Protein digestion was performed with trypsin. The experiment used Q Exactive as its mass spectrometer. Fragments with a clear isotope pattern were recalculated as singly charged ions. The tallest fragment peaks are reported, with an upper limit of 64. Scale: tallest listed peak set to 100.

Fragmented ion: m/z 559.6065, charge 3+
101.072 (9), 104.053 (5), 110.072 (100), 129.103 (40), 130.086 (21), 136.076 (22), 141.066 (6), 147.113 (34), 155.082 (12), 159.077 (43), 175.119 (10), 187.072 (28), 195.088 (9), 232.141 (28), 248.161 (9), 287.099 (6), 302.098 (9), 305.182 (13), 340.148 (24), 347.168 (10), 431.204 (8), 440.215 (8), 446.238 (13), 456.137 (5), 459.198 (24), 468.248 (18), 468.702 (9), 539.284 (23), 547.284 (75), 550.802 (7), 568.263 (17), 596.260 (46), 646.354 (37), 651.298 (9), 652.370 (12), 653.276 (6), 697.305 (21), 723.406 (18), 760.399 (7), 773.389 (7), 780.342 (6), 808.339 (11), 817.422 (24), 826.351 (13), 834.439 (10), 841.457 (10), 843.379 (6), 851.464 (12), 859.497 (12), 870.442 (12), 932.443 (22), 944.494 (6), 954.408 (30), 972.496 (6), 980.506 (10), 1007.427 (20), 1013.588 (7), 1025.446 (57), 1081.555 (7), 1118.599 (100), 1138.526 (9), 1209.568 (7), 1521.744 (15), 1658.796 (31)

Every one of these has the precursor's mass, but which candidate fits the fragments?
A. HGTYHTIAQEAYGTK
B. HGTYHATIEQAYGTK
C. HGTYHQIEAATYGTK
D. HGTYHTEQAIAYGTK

D, which is HGTYHTEQAIAYGTK.

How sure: 0.99
Matched peaks: y1 = 147.113, y2 = 248.161, y3 = 305.182, y4 = 468.248, y5 = 539.284, y6 = 652.370, y7 = 723.406, y8 = 851.464, y9 = 980.506, y10 = 1081.555, b2 = 195.088, b4 = 459.198, b5 = 596.260, b6 = 697.305, b7 = 826.351, b8 = 954.408, b9 = 1025.446, b10 = 1138.526, b11 = 1209.568, y1-18 = 129.103, y1-17 = 130.086, y8-17 = 834.439, y14-18 = 1521.744, b6-18^2+ = 340.148, b7-18 = 808.339, b8-18^2+ = 468.702, b9-18 = 1007.427, a4 = 431.204, a5 = 568.263, GT-18 internal = 141.066, GT internal = 159.077, immonium Q = 101.072, immonium H = 110.072, immonium Y = 136.076